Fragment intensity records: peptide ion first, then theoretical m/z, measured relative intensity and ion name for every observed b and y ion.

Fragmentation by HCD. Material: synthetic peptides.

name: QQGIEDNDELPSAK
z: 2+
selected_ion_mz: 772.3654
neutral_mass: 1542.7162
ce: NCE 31
mzs: [147.113, 218.150, 257.124, 305.182, 314.146, 402.235, 515.319, 644.361, 759.388, 873.431, 988.458, 1117.501, 1230.585, 1287.606]
intensities: [9, 12, 10, 8, 8, 100, 13, 8, 6, 13, 18, 37, 2, 22]
ion: ["y1", "y2", "b2", "y3", "b3", "y4", "y5", "y6", "y7", "y8", "y9", "y10", "y11", "y12"]

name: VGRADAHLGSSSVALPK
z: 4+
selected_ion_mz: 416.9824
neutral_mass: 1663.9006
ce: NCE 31
mzs: [147.113, 244.166, 313.198, 354.183, 357.250, 410.725, 428.287, 439.236, 482.752, 499.262, 526.268, 527.355, 569.784, 570.299, 707.358, 820.442]
intensities: [15, 100, 3, 40, 11, 18, 44, 29, 28, 17, 10, 6, 8, 12, 25, 3]
ion: ["y1", "y2", "b3", "b7(2+)", "y3", "b8(2+)", "y4", "b9(2+)", "b10(2+)", "b5", "b11(2+)", "y5", "b12(2+)", "b6", "b7", "b8"]

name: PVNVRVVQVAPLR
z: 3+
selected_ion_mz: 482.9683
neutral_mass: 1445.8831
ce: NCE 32
mzs: [175.119, 197.128, 283.674, 288.203, 311.171, 333.208, 385.256, 446.772, 456.293, 519.333, 555.361, 568.867, 625.888, 665.409, 675.422, 683.420, 782.488, 881.557, 892.536]
intensities: [18, 10, 5, 2, 4, 4, 16, 6, 12, 3, 12, 6, 100, 3, 66, 6, 3, 3, 6]
ion: ["y1", "b2", "b5(2+)", "y2", "b3", "b6(2+)", "y3", "b8(2+)", "y4", "y9(2+)", "y5", "y10(2+)", "y11(2+)", "b6", "y12(2+)", "y6", "y7", "y8", "b8"]

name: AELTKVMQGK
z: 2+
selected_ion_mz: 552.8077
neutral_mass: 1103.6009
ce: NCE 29
mzs: [147.113, 201.087, 204.134, 314.171, 332.193, 345.702, 387.215, 396.226, 415.219, 452.768, 463.233, 517.289, 543.314, 562.302, 642.382, 690.397, 773.423, 791.444, 901.481, 904.528, 958.503, 1033.571]
intensities: [12, 100, 32, 25, 16, 9, 4, 20, 19, 100, 35, 34, 5, 53, 15, 53, 15, 83, 8, 53, 3, 2]
ion: ["y1", "b2", "y2", "b3", "y3", "y6(2+)", "b7(2+)", "y7(2+)", "b4", "y8(2+)", "y4", "y9(2+)", "b5", "y5", "b6", "y6", "b7", "y7", "b8", "y8", "b9", "y9"]

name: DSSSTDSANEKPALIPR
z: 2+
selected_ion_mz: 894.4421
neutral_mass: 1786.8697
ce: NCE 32
mzs: [175.119, 203.066, 272.172, 290.098, 377.130, 385.256, 478.178, 498.340, 519.309, 554.827, 569.377, 593.205, 598.343, 655.857, 666.430, 680.237, 706.381, 749.897, 751.274, 793.413, 794.525, 836.929, 865.317, 923.567, 994.360, 1037.610, 1108.647, 1195.679, 1310.706, 1403.629, 1411.754, 1498.786, 1516.713]
intensities: [6, 7, 44, 3, 2, 17, 3, 6, 3, 3, 5, 4, 19, 7, 100, 3, 8, 10, 3, 9, 27, 9, 2, 13, 5, 24, 15, 15, 12, 2, 6, 3, 2]
ion: ["y1", "b2", "y2", "b3", "b4", "y3", "b5", "y4", "y9(2+)", "y10(2+)", "y5", "b6", "y11(2+)", "y12(2+)", "y6", "b7", "y13(2+)", "y14(2+)", "b8", "y15(2+)", "y7", "y16(2+)", "b9", "y8", "b10", "y9", "y10", "y11", "y12", "b14", "y13", "y14", "b15"]

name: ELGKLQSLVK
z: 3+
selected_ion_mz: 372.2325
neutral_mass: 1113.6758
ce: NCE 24
mzs: [147.113, 243.134, 246.181, 344.224, 359.265, 408.271, 436.782, 446.297, 493.324, 574.356, 687.440]
intensities: [20, 6, 19, 5, 6, 6, 100, 39, 7, 13, 31]
ion: ["y1", "b2", "y2", "y6(2+)", "y3", "y7(2+)", "y8(2+)", "y4", "y9(2+)", "y5", "y6"]

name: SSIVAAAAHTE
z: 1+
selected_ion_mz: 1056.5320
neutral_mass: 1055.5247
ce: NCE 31
mzs: [249.108, 288.155, 386.167, 387.224, 457.204, 458.261, 528.241, 529.298, 599.278, 600.335, 670.315, 671.372, 769.384, 808.431, 909.479]
intensities: [7, 18, 100, 15, 43, 18, 38, 30, 28, 33, 25, 22, 9, 34, 31]
ion: ["y2", "b3", "y3", "b4", "y4", "b5", "y5", "b6", "y6", "b7", "y7", "b8", "y8", "b9", "b10"]

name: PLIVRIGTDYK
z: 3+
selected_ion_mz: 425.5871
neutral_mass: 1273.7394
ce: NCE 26
mzs: [147.113, 211.144, 290.202, 310.176, 324.228, 426.732, 476.267, 483.293, 532.809, 583.272, 589.351, 696.356, 951.526, 965.578]
intensities: [18, 36, 2, 100, 5, 2, 12, 58, 86, 2, 73, 2, 2, 5]
ion: ["y1", "b2", "b5(2+)", "y2", "b3", "y7(2+)", "y8(2+)", "b9(2+)", "y9(2+)", "y5", "y10(2+)", "y6", "y8", "b9"]

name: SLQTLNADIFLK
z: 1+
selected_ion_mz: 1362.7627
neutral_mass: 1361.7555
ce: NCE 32
mzs: [147.113, 201.123, 260.197, 329.182, 407.265, 430.230, 520.349, 543.314, 635.376, 657.357, 706.413, 728.394, 820.456, 843.421, 933.540, 956.505, 1034.588, 1103.573, 1162.647, 1216.657]
intensities: [14, 18, 25, 53, 61, 92, 100, 39, 82, 33, 74, 76, 90, 80, 38, 36, 38, 21, 15, 13]
ion: ["y1", "b2", "y2", "b3", "y3", "b4", "y4", "b5", "y5", "b6", "y6", "b7", "y7", "b8", "y8", "b9", "y9", "b10", "y10", "b11"]

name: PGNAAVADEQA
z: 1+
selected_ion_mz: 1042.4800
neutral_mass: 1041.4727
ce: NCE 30
mzs: [218.114, 269.124, 340.162, 411.199, 510.267, 581.304, 632.289, 696.331, 825.374, 953.432]
intensities: [7, 49, 55, 100, 60, 37, 9, 43, 16, 11]
ion: ["y2", "b3", "b4", "b5", "b6", "b7", "y6", "b8", "b9", "b10"]